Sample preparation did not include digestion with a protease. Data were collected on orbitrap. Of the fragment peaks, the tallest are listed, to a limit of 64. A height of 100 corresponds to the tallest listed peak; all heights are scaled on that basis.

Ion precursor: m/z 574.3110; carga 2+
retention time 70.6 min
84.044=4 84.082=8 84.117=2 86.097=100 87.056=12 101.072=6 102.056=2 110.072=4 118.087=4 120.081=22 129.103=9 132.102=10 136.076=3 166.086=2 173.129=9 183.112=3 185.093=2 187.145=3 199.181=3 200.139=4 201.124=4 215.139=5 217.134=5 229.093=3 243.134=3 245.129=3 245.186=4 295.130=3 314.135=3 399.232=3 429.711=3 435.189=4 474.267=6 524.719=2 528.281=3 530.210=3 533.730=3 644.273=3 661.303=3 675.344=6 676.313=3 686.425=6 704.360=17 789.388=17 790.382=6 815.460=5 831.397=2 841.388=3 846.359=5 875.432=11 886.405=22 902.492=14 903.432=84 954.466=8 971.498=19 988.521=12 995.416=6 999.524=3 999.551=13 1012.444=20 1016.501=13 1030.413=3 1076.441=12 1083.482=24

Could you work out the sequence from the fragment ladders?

Precursor m/z = 574.3110, charge = 2+, neutral mass = 1146.607 Da.

b ladder, read from the N-terminal end, beginning with a proton (1.007):
b2 243.134: +242.127 = perhaps E + L/I, or K + N (order unknown)
b3 399.232: +156.098 = R
b4 528.281: +129.049 = E
b5 675.344: +147.063 = F
b6 789.388: +114.044 = N
b7 903.432: +114.044 = N
b8 1016.501: +113.069 = L/I
Spacing between the final b ion and MH+ minus water: 113.10 = L/I

Combined: {242.127}REFNNLL. These steps give only the mass of each gap. Mass does not tell L from I, so L stands for either.

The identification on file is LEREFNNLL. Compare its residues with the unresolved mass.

- LE: calculated 242.127, observed 242.127
Total: 1146.603 Da calculated, 1146.607 Da from the precursor.

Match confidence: 0.99
Marked peaks:
* 86.097 = imm. L/I
* 903.432 = b7
* 886.405 = b7-NH3
* 120.081 = imm. F
* 789.388 = b6
* 1016.501 = b8
* 988.521 = a8
* 87.056 = imm. N
* 875.432 = a7
* 132.102 = y1
* 675.344 = b5
* 215.139 = a2
* 84.044 = imm. E-H2O
* 245.186 = y2
* 399.232 = b3
* 229.093 = internal NN
* 243.134 = b2
* 528.281 = b4
* 102.056 = imm. E